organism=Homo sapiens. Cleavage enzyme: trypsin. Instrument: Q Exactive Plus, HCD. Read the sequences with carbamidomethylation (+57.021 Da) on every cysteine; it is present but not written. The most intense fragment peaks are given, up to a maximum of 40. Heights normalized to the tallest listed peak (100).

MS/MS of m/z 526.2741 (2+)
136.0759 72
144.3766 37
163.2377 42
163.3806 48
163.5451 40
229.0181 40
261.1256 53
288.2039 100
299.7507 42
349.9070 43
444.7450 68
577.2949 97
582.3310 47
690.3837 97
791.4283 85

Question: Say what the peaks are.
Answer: 288.2039: y2, 577.2949: y5, 690.3837: y6, 791.4283: y7, 444.7450: y8 2+, 261.1256: b2, 136.0759: imm(Y)

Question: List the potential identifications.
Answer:
1. YPTISSDIR	99%

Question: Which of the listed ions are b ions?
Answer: b2.

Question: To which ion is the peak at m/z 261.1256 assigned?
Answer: That's b2 at m/z 261.1256, in other words the first 2 residues (YP), charge 1+.

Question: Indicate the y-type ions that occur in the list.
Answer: y2, y5, y6, y7 and y8.